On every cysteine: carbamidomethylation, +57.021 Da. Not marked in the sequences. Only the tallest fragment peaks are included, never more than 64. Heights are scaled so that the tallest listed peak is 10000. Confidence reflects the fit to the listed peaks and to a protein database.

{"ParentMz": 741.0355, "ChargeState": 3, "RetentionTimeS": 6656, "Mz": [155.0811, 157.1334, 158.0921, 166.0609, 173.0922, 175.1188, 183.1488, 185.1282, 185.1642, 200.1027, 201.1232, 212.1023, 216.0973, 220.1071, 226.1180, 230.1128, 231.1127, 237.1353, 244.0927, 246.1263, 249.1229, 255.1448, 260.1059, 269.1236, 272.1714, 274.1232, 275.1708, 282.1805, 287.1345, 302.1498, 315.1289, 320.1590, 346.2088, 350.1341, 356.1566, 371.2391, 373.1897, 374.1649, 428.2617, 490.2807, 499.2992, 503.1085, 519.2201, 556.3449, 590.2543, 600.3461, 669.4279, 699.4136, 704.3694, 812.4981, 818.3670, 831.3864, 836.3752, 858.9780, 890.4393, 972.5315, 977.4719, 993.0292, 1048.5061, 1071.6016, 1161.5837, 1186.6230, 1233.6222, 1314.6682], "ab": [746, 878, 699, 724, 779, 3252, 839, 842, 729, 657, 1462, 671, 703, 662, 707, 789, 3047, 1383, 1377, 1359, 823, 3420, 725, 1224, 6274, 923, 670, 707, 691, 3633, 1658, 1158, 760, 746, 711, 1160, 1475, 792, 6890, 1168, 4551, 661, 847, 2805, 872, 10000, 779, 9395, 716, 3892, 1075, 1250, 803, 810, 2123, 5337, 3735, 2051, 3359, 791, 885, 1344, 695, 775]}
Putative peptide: GTQSYADIAGADVCIVTAGVPR
Estimated confidence: high
Elemental formula: C94H153N27O33S
Precursor error: +0.1 ppm
Backbone bonds with an ion: 14 of 21
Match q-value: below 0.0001
Taxon: Ruegeria pomeroyi
Residues whose order the peaks leave open: G1-Q3, Y5-I8, A9-A11
Peak annotations:
int TA-H2O 155.08
int IA-CO 157.13
y1-NH3 158.09
int TA 173.09
y1 175.12
int IA 185.13
int AGA 200.10
int VT 201.12
int TQ-H2O 212.10
int QS 216.10
int TQ 230.11
int GAD 244.09
int CI-CO 246.13
y2-NH3 255.14
int VC 260.11
b3-H2O 269.12
y2 272.17
int CI 274.12
b3 287.13
int AGAD 315.13
int YAD 350.13
b4-H2O 356.16
y3 371.24
int VCI 373.19
b4 374.16
y4 428.26
y5 499.30
b5-H2O 519.22
b6-H2O 590.25
y6 600.35
y7 699.41
y8 812.50
b8-H2O 818.37
b8 836.38
y9 972.53
y10 1071.60
y11 1186.62
Further peaks fit a co-eluting peptide: FTALASGEVDMLAR/2 at m/z 740.87, with b2 249.12, b3 320.16, y4 490.28, y8 890.44, y9 977.47, y10 1048.51

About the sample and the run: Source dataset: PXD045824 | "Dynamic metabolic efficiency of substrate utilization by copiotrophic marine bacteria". The study covers Alteromonas macleodii and Ruegeria pomeroyi DSS-3. Sample details: strain: DSS-3; material: cells; medium: acetate. The sample was digested using trypsin. The peptides were measured on Orbitrap Fusion.